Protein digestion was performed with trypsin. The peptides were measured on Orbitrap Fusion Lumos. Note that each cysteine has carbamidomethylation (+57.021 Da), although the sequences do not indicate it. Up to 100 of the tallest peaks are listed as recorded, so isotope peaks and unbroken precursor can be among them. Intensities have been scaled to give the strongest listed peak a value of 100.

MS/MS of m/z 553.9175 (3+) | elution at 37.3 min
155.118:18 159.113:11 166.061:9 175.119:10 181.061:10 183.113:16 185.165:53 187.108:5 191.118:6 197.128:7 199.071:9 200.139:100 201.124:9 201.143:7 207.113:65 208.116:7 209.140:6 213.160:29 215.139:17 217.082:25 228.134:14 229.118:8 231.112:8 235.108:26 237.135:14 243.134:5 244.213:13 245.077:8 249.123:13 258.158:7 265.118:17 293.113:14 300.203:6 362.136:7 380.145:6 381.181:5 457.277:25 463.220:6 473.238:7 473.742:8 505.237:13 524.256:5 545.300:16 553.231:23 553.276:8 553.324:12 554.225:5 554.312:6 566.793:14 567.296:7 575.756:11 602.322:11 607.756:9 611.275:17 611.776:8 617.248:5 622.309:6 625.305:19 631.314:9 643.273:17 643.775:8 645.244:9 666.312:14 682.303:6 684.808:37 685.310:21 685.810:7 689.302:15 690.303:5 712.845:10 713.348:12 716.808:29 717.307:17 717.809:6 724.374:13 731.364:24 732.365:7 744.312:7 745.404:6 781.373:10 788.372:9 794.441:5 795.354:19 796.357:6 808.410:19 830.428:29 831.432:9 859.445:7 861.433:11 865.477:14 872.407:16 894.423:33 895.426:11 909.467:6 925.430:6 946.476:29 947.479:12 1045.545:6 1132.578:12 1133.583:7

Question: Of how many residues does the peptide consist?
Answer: 13 residues long.

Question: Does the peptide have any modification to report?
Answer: Yes; oxidation on M12.

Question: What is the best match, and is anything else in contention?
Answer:
1. NIFACEHVTHEM[+15.9949]R (99%)

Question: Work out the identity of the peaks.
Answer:
a(2) 200.14
y(11)-CH4SO(2+) 684.81
y(11)(2+) 716.81
y(11)-CH4SO(2+) M+1 685.31
y(5)-CH4SO 625.31
y(11)(2+) M+1 717.31
y(10)-CH4SO(2+) 611.28
y(10)(2+) 643.27
y(5) 689.30
b(2) 228.13
y(6)-CH4SO 724.37
y(9)-CH4SO(2+) 575.76
y(7)-CH4SO 861.43
y(1) 175.12
y(9)(2+) 607.76
y(6) 788.37
y(10)(2+) M+1 643.78
y(10)-CH4SO(2+) M+1 611.78
a(2) M+1 201.14
y(2)-CH4SO 258.16
y(11)-CH4SO(2+) M+2 685.81
y(7) 925.43
y(11)(2+) M+2 717.81
y(7)(2+) 463.22
y(5) M+1 690.30
y(4)-CH4SO 524.26

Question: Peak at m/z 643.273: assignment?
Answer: At m/z 643.273: y(10)(2+), corresponding to the last 10 residues (ACEHVTHEMR), charge 2+.

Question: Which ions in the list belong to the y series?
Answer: y1, y5, y6, y7, y9, y10 and y11.